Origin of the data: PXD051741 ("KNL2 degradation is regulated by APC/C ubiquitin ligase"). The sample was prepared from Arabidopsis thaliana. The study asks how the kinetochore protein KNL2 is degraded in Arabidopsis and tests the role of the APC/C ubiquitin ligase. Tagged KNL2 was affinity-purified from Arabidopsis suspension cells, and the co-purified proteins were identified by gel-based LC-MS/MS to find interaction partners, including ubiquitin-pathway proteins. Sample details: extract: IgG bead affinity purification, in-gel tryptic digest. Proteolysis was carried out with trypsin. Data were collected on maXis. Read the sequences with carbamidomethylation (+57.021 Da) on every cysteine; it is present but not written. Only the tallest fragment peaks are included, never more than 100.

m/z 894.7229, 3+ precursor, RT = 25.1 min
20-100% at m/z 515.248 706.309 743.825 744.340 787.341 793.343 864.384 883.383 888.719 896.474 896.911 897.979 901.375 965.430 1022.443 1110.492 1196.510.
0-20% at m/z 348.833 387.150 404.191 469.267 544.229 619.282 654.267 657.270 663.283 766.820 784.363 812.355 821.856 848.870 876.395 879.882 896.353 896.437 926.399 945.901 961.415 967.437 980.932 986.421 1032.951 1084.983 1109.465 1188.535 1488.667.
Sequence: VGDDKPMENTVDNASSGTASSSQNDR [very strong]
Formula: C103H168N34O48S
Precursor error: -0.1 ppm
Matched intensity: 61%
Bond coverage: 13 of 25
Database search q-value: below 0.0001
Neutral mass: 2681.147 Da
Residues the ladder does not order: V1-D4, P6-N9, V11-A14, S22-Q23, N24-R26
What each peak is:
- b4, 387.15
- y3, 404.19
- b5, 515.25
- b10²⁺, 544.23
- y5, 619.28
- y6, 706.31
- b14²⁺, 743.83
- b15²⁺, 787.34
- y7, 793.34
- b16-H2O²⁺, 821.86
- y17²⁺, 848.87
- y8, 864.38
- parent-H2O³⁺, 888.72
- b18-NH3²⁺, 901.38
- y19-H2O²⁺, 961.42
- y9, 965.43
- b9, 986.42
- y10, 1022.44
- y11, 1109.47
- y12, 1196.51